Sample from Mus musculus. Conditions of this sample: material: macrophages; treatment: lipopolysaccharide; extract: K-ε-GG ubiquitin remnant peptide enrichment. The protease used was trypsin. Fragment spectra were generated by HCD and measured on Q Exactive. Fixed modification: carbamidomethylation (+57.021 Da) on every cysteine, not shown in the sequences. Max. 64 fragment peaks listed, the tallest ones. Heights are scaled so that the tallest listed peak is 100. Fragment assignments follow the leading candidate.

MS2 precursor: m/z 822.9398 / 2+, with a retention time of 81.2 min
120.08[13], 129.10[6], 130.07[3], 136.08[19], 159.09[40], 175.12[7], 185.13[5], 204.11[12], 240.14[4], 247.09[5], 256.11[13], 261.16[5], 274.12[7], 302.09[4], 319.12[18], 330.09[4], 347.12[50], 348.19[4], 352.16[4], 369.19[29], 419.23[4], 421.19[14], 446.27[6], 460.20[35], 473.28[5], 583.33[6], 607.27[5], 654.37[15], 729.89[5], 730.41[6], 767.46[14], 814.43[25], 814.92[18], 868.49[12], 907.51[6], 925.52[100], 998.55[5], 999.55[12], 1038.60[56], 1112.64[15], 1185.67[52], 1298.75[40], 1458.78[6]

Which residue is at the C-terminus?
Arginine, i.e. R.

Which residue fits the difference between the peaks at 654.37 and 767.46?
The interval measures 113.09 and matches leucine or isoleucine (L/I), residue mass 113.08.

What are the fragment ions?
175.12: y1 | 446.27: y4 | 583.33: y5 | 654.37: y6 | 767.46: y7 | 868.49: y8 | 925.52: y9 | 1038.60: y10 | 1185.67: y11 | 1298.75: y12 | 1458.78: y13 | 729.89: y13^2 | 347.12: b2 | 460.20: b3 | 607.27: b4 | 907.51: y9-H2O | 319.12: a2 | 814.43: parent-NH3^2 | 261.16: int(LF) | 274.12: int(CL) | 421.19: int(CLF) | 120.08: Imm-F | 159.09: Imm-W

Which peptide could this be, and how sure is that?
1. WCLFLGTLAHSLAR: secure, 99%
Probable second peptide in the scan: LAYAIIQFLHGQLR (2+, m/z 821.97): 185.13: b2 | 348.19: b3 | 419.23: b4 | 473.28: y4 | 998.55: y8